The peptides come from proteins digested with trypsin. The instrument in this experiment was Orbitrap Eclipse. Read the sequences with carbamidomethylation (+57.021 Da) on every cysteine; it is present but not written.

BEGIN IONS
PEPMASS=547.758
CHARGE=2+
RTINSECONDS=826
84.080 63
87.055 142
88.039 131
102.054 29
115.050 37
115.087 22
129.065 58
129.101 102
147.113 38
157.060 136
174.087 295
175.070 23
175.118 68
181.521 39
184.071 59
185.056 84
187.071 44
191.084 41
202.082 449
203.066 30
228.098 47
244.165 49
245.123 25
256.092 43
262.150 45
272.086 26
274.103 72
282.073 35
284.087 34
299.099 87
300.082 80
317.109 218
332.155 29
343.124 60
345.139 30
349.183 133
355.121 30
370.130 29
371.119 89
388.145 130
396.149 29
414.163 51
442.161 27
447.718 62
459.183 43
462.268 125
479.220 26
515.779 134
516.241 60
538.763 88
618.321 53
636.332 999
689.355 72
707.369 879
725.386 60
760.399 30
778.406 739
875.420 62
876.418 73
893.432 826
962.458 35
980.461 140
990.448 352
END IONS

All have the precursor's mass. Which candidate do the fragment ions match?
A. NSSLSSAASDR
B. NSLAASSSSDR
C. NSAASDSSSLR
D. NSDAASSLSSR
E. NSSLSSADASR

D. The b and y ions that match come to 4 for A, 4 for B, 5 for C, 13 for D and 5 for E.

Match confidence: 99%
Peak labels:
- a1, 87.055
- Imm-D, 88.039
- internal SS-H2O, 157.060
- a2, 174.087
- internal SS, 175.070
- y1, 175.118
- b2-H2O, 184.071
- b2-NH3, 185.056
- internal DA, 187.071
- b2, 202.082
- internal SD, 203.066
- y2-NH3, 245.123
- internal SDA-H2O, 256.092
- y2, 262.150
- internal SDA, 274.103
- b3-H2O, 299.099
- b3-NH3, 300.082
- b3, 317.109
- y3-NH3, 332.155
- internal SDAA, 345.139
- y3, 349.183
- b4-NH3, 371.119
- b4, 388.145
- b5-NH3, 442.161
- b5, 459.183
- y4, 462.268
- y6-H2O, 618.321
- y6, 636.332
- y7-H2O, 689.355
- y7, 707.369
- y8-H2O, 760.399
- y8, 778.406
- y9-H2O, 875.420
- y9, 893.432
- y10-H2O, 962.458
- y10, 980.461